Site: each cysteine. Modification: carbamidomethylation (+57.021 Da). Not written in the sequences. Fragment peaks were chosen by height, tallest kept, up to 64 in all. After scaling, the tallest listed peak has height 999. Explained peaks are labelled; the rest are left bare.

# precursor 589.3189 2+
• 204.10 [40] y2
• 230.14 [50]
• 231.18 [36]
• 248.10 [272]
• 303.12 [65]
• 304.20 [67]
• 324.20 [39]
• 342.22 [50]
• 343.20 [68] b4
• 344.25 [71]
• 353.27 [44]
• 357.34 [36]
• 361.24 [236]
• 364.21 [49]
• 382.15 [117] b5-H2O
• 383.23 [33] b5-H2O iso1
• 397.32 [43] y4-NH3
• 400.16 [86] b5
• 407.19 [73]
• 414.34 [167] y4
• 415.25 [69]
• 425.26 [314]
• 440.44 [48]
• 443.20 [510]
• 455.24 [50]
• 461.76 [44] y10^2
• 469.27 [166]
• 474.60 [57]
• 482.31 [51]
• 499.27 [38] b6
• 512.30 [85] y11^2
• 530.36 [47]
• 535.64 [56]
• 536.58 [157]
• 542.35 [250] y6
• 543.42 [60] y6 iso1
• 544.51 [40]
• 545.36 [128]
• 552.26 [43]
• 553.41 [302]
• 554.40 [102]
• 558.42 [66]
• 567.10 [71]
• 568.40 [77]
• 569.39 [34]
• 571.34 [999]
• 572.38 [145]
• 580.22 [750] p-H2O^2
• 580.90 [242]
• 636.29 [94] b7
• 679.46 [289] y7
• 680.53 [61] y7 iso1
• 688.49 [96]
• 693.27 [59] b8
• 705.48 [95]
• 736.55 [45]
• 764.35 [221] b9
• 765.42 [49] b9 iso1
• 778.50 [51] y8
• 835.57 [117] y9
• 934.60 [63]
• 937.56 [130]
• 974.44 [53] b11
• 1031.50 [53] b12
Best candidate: (+26)-AGTSGVHGAPLGK, more likely than not
Observed mass: 1176.623 Da

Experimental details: This sample is of Bacillus subtilis subsp. subtilis str. 168 origin. The digesting enzyme was trypsin. The fragmentation method was CID. Fragment masses are of low resolution, good to about 0.5 m/z.